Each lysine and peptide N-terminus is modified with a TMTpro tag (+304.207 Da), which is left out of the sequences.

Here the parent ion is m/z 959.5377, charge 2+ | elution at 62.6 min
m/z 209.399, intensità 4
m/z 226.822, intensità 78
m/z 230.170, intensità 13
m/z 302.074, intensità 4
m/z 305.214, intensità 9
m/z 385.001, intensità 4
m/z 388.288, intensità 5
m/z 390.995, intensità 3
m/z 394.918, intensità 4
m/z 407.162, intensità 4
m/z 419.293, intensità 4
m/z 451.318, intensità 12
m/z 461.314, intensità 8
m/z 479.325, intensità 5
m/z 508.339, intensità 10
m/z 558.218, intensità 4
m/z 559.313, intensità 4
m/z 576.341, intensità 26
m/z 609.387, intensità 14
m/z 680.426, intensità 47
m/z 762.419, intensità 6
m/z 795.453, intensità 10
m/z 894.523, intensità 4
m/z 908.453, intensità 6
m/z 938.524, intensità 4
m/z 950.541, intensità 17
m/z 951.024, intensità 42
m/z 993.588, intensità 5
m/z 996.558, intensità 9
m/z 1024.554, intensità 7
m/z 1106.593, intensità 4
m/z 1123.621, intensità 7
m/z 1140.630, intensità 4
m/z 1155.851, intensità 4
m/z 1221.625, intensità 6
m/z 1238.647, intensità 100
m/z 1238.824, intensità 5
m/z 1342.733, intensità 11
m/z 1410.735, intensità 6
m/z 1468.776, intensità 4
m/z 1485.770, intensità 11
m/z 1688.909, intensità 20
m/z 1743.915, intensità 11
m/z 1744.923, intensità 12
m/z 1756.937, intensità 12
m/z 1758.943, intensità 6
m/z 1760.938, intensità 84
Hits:
1. RDWYVVDATGK	confident, 99%
PTMs: only the fixed ones; Stretches of unproven order: none
Annotation: intact tag = 305.21, y1 = 451.32, b1 = 461.31, y2 = 508.34, b2-NH3 = 559.31, b2 = 576.34, y3 = 609.39, y4 = 680.43, b3 = 762.42, y5 = 795.45, y6 = 894.52, b4-NH3 = 908.45, prec-H2O^2 = 950.54, prec-NH3^2 = 951.02, y7 = 993.59, a5 = 996.56, b5 = 1024.55, b6-NH3 = 1106.59, b6 = 1123.62, b7-NH3 = 1221.63, b7 = 1238.65, y9 = 1342.73, b9 = 1410.74

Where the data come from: The enzyme used for digestion was trypsin. Run on Orbitrap Fusion Lumos.